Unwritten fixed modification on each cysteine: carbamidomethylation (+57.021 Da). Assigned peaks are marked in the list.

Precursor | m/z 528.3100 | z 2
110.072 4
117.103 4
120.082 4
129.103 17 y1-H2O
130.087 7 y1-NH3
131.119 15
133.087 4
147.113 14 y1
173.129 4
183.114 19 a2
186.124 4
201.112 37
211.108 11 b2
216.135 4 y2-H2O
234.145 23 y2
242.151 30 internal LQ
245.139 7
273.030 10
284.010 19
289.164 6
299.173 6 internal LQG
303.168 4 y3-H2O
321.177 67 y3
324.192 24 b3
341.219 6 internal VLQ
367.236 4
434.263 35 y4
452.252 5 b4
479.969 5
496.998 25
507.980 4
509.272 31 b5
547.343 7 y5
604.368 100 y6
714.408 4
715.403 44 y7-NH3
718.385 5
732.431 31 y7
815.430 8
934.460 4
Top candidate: (pyro)-QVLQGLLSSK
Chance of being right: 0.99
Modified residues: cyclisation to pyroglutamate on the N-terminus | Share of listed intensity explained: 73% | Source protein: Histone-lysine N-methyltransferase 2B (KMT2B, Q9UMN6) | Measured neutral mass: 1054.605 Da | Residues the ladder does not order: Q1-V2

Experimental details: Source species: Homo sapiens. Enzymatic digestion was performed using trypsin. Fragmentation mode: HCD.